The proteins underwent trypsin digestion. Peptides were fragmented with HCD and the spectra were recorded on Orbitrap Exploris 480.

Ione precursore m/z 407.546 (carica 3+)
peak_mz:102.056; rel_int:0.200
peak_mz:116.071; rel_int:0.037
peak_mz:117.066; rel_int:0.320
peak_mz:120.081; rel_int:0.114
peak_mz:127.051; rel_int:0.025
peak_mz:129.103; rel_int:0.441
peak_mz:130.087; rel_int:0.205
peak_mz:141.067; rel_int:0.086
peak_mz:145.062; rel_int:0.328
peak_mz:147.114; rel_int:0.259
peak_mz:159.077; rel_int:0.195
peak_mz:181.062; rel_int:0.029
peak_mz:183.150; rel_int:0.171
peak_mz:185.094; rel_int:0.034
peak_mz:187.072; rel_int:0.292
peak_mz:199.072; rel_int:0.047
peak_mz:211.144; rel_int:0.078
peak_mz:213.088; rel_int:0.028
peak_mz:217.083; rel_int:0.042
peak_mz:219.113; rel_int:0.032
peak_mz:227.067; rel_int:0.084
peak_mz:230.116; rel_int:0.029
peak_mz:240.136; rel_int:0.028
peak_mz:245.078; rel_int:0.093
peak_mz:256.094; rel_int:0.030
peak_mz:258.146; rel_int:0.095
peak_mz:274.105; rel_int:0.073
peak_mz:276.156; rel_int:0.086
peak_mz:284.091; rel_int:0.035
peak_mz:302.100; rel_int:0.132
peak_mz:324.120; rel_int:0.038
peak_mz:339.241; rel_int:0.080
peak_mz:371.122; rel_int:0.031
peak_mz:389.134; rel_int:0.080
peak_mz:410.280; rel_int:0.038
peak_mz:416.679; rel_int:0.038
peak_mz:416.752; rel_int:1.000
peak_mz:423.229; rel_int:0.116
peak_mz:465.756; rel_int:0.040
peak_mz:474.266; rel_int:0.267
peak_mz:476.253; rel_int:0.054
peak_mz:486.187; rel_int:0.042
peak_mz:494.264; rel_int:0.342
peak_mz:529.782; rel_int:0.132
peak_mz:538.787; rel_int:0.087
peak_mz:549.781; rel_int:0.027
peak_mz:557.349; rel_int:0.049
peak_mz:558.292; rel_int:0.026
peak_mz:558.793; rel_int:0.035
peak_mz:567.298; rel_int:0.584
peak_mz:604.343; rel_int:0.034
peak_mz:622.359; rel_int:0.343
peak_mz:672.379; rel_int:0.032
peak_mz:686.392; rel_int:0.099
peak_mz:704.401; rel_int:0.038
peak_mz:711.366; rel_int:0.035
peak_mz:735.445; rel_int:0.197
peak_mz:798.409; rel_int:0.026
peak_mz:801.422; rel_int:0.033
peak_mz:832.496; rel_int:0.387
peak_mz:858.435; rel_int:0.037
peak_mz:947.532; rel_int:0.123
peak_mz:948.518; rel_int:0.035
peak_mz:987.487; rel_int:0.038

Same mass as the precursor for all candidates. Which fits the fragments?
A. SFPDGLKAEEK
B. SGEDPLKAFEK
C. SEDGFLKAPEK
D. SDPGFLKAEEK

The peptide is SGEDPLKAFEK (B). Matching b and y ions: 3 for A, 17 for B, 7 for C and 3 for D.

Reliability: 99%
Fragment ions: 102.056 [Imm-E], 117.066 [a2], 120.081 [Imm-F], 127.051 [b2-H2O], 129.103 [y1-H2O], 130.087 [y1-NH3], 145.062 [b2], 147.114 [y1], 159.077 [int. GE-CO], 183.150 [int. PL-CO], 185.094 [int. DP-CO], 187.072 [int. GE], 211.144 [int. PL], 213.088 [int. DP], 217.083 [int. ED-CO], 219.113 [int. AF], 227.067 [int. ED-H2O], 245.078 [int. ED], 256.094 [b3-H2O], 258.146 [y2-H2O], 274.105 [b3], 276.156 [y2], 284.091 [int. GED-H2O], 302.100 [int. GED], 339.241 [int. PLK], 371.122 [b4-H2O], 389.134 [b4], 410.280 [int. PLKA], 416.752 [y7++], 423.229 [y3], 465.756 [y8-NH3++], 474.266 [y8++], 476.253 [y4-H2O], 486.187 [b5], 494.264 [y4], 529.782 [y9-H2O++], 538.787 [y9++], 557.349 [int. PLKAF], 558.292 [y10-H2O++], 558.793 [y10-H2O++ M+1], 567.298 [y10++], 604.343 [y5-H2O], 622.359 [y5], 686.392 [int. PLKAFE], 735.445 [y6], 798.409 [b8], 832.496 [y7], 947.532 [y8]